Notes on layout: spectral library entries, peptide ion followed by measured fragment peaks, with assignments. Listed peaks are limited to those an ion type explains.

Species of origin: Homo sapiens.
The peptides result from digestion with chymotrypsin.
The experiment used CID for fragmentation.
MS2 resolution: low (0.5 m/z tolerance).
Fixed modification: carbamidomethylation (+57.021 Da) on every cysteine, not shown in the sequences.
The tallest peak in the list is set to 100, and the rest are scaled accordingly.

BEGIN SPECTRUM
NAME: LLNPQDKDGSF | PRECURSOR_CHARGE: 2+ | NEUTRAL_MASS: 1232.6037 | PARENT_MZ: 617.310
199.20 [10] a2
227.22 [12] b2
341.24 [21] b3
447.35 [14] y8 2+
504.38 [68] y9 2+
553.28 [11] y5
560.75 [11] y10 2+
608.17 [72] precursor-H2O 2+
893.43 [100] y8
894.44 [26] y8 isotope
1007.44 [46] y9
1008.46 [11] y9 isotope
1068.53 [10] b10
END SPECTRUM
P(correct): 0.99